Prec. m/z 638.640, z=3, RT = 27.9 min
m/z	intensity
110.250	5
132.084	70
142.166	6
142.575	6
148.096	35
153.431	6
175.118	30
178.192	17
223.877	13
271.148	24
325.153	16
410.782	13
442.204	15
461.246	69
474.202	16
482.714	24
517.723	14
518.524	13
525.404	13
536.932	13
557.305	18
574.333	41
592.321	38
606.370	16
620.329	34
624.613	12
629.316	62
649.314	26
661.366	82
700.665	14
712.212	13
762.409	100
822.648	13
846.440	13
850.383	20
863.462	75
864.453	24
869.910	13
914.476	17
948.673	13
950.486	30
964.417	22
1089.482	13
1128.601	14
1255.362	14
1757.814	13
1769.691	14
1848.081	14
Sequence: (me2)-M(ox)K(me2)EGMSNNSTTSISQAR, 0.50; (me2)-MK(me2)EGM(ox)SNNSTTSISQAR, 0.40
Same sequence; the site is what is uncertain.
From protein: Guanine nucleotide-binding protein G(I)/G(S)/G(O) subunit gamma-4 (Gng4, P50153)
Neutral mass: 1912.898 Da
Peak labels (best match): 175.118 [y1 +R] | 574.333 [y5] | 661.366 [y6 +S] | 762.409 [y7 +T] | 863.462 [y8 +T] | 950.486 [y9 +S] | 869.910 [y16²⁺] | 461.246 [b3 +(me2)-M(ox)K(me2)E] | 649.314 [b5 +GM] | 325.153 [b5²⁺] | 850.383 [b7 +SN] | 964.417 [b8 +N] | 482.714 [b8²⁺] | 557.305 [y5-NH3] | 846.440 [y8-NH3] | 474.202 [b8-NH3²⁺] | 517.723 [b9-NH3²⁺]

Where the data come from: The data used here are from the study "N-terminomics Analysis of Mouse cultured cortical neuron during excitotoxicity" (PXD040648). Derived from Mus musculus. Sample details: strain: C57BL/6; material: primary cortical neurons (embryonic, 7 days in vitro); medium: neurobasal medium with B27; extract: N-terminal peptide enrichment (TAILS); fraction: fraction 1. Protease for the digest: trypsin. Mass spectrometer: LTQ Orbitrap. Fragmentation method: HCD.